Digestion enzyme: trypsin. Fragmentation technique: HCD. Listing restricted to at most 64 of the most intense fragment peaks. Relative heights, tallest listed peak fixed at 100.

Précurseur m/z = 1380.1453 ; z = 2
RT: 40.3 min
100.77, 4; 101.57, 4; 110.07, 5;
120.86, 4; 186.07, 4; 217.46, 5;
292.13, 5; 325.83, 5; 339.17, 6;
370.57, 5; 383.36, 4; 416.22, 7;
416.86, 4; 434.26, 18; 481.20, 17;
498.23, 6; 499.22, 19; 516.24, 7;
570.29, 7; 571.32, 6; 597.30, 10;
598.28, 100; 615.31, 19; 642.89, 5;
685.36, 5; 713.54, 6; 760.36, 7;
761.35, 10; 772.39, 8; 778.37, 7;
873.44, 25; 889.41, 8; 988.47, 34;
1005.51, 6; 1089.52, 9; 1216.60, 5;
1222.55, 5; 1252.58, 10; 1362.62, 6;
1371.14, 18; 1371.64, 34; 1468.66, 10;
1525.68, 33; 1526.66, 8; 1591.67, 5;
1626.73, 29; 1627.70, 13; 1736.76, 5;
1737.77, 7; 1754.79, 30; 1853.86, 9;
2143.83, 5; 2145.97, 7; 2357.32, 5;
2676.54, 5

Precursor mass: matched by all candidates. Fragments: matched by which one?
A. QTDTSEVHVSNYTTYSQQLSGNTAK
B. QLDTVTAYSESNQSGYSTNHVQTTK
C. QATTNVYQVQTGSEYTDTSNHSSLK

Best fit: C
Ion types: b and y; matched: 0 for A, 0 for B and 17 for C.

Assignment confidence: 0.99
Peak identities: immonium H at 110.07; YQ internal at 292.13; TTNV internal at 416.22; y4 at 434.26; b5-H2O at 498.23; b5-NH3 at 499.22; b5 at 516.24; y5 at 571.32; b6-H2O at 597.30; b6-NH3 at 598.28; b6 at 615.31; y6 at 685.36; b7-H2O at 760.36; b7-NH3 at 761.35; y7 at 772.39; b7 at 778.37; y8 at 873.44; b8-NH3 at 889.41; y9 at 988.47; b9 at 1005.51; y10 at 1089.52; b11-H2O at 1216.60; y11 at 1252.58; parent-H2O++ at 1371.14; parent-NH3++ at 1371.64; y13 at 1468.66; y14 at 1525.68; y15 at 1626.73; y16-H2O at 1736.76; y16-NH3 at 1737.77; y16 at 1754.79; y17 at 1853.86